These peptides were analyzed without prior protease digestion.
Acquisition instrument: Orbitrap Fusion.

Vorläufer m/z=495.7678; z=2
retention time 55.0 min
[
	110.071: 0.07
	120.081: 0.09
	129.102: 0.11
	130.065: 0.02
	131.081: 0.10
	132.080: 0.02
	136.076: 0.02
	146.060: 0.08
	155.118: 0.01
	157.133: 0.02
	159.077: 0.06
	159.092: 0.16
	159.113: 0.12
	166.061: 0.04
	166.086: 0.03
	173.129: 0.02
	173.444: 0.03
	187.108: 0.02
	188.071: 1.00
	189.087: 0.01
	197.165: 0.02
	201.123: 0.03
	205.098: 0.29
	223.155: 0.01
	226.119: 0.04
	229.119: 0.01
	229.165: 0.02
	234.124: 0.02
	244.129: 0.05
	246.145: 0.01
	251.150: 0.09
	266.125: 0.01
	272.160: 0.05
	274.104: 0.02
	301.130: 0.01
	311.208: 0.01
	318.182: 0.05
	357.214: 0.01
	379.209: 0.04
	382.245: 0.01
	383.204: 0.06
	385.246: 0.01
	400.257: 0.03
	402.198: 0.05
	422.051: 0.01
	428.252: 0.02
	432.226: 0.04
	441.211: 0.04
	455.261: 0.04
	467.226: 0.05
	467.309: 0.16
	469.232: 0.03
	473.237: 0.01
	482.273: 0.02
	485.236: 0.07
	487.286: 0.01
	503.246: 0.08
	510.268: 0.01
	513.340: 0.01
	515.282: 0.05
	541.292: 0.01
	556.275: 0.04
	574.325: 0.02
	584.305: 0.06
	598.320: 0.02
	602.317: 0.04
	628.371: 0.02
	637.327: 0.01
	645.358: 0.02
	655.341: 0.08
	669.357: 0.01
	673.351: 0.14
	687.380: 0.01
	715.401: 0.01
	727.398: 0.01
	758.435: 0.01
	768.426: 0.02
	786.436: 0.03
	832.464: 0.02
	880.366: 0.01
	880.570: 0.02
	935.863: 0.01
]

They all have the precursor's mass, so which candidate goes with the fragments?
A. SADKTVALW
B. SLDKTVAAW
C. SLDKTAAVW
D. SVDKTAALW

Selected: A, SADKTVALW. Ion types: b and y; matched: 10 for A, 4 for B, 4 for C and 6 for D.

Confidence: 0.99
Matched peaks:
205.098: y1
159.092: immonium W
673.351: b7
131.081: a2
655.341: b7-H2O
503.246: b5
485.236: b5-H2O
159.077: b2
584.305: b6-H2O
318.182: y2
272.160: internal TVA
402.198: b4
602.317: b6
786.436: b8
400.257: internal KTVA
274.104: b3
645.358: a7
832.464: y7
768.426: b8-H2O
385.246: internal TVAL